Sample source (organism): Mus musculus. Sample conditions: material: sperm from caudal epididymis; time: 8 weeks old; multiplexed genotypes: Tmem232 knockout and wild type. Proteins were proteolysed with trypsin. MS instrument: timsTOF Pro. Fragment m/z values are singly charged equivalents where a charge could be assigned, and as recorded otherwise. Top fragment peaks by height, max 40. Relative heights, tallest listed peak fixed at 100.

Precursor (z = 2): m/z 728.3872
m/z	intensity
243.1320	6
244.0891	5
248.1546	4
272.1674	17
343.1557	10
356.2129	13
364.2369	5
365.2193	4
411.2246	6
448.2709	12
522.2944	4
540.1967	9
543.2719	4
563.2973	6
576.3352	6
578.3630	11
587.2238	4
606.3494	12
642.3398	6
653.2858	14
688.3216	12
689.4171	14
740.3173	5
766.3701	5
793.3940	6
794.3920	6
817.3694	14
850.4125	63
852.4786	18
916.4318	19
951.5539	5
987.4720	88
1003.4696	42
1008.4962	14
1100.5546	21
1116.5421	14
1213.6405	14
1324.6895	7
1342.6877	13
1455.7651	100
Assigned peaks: 448.2709 is y4, 563.2973 is y5, 793.3940 is y7, 850.4125 is y8, 987.4720 is y9, 1100.5546 is y10, 1213.6405 is y11, 1342.6877 is y12, 243.1320 is b2, 356.2129 is b3, 606.3494 is b5, 1008.4962 is b9, 1324.6895 is y12-H2O, 578.3630 is a5, 1455.7651 is prec, 794.3920 is y7 iso1
Possible peptides:
- LEIIHGTEDLSTK - near certain
Mods: none
Molecular formula: C63H106N16O23
Theoretical neutral mass: 1454.7617 Da
Mass error: -1.3 ppm
Intensity explained: 61%
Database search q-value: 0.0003
Species: Mus musculus
Precursor neutral mass: 1454.760 Da
Stretches of unproven order: T7-E8, L10-K13